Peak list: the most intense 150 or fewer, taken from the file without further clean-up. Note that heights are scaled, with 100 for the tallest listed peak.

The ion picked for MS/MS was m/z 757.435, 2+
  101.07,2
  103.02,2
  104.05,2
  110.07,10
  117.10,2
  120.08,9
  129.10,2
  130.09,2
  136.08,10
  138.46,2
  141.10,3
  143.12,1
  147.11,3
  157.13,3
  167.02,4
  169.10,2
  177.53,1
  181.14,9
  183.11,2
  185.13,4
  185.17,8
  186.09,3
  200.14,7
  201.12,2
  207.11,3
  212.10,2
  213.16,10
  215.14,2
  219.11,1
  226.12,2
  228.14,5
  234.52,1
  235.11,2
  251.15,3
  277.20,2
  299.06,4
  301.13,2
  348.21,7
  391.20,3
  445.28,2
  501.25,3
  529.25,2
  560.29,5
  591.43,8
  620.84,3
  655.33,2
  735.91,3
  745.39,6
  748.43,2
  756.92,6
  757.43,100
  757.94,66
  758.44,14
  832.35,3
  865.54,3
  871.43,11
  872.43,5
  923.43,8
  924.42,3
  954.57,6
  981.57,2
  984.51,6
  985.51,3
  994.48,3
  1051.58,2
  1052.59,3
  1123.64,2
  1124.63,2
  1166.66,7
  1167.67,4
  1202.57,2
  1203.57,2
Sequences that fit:
- GQR[Label:13C(6)]PDFTDAIILR[Label:13C(6)] [99%]
Chemical formula: C54[13C]12H108N20O20 | Monoisotopic mass: 1512.8451 Da | Explained intensity: 59% | Backbone bonds with an ion: 6 of 12 | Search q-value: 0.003 | Species: Homo sapiens
Ion assignments:
* 181.14 = y_1
* 591.43 = y_5
* 954.57 = y_8
* 1166.66 = y_10
* 186.09 = b_2
* 348.21 = b_3
* 560.29 = b_5
* 923.43 = b_8
* 994.48 = b_9
* 277.20 = y_2-NH3
* 1051.58 = y_9-H2O
* 1052.59 = y_9-NH3
* 748.43 = precursor-H2O^2
* 757.43 = precursor^2
* 101.07 = Imm-Q
* 120.08 = Imm-F
* 757.94 = precursor^2 iso1
* 758.44 = precursor^2 iso2
* 1167.67 = y_10 iso1

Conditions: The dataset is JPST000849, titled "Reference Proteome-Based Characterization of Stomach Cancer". Organism: Homo sapiens. Gastric cancer cell lysates mixed with a heavy SILAC-labelled reference proteome, digested, peptides fractionated, and fractions analysed by LC-MS/MS on a Q Exactive. Sample details: strain: SNU-16; material: cells; health: stomach cancer; fraction: fraction 6. Proteolysis was carried out with trypsin. The mass spectrometer used was Q Exactive, with HCD as the fragmentation method.